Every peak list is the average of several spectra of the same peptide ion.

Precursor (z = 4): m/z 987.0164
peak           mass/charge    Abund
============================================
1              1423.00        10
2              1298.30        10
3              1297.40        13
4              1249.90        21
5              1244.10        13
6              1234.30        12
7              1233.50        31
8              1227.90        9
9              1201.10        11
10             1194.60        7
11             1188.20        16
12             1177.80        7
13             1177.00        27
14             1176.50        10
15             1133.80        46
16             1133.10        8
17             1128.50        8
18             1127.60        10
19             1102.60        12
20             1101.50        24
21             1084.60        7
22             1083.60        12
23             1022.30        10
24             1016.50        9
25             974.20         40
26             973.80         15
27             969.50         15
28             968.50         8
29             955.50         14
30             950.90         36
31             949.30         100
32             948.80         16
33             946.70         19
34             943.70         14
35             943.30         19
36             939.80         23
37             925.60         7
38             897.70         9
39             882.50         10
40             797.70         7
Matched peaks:
y13++ 797.70
b8 882.50
b24+++ 949.30
y16++ 969.50
y9 1101.50
y9 M+1 1102.60
b20++ 1177.00
b21++ or b31+++ 1233.50
b22++ 1297.40
b24++ 1423.00
Interpretation: AKFGLYSDQMRENLAQRLTEIKNHPTLIEYHTK - 0.60

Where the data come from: Sample organism: Rattus norvegicus. Fragmentation method: CID. Fragment tolerance: 0.5 m/z.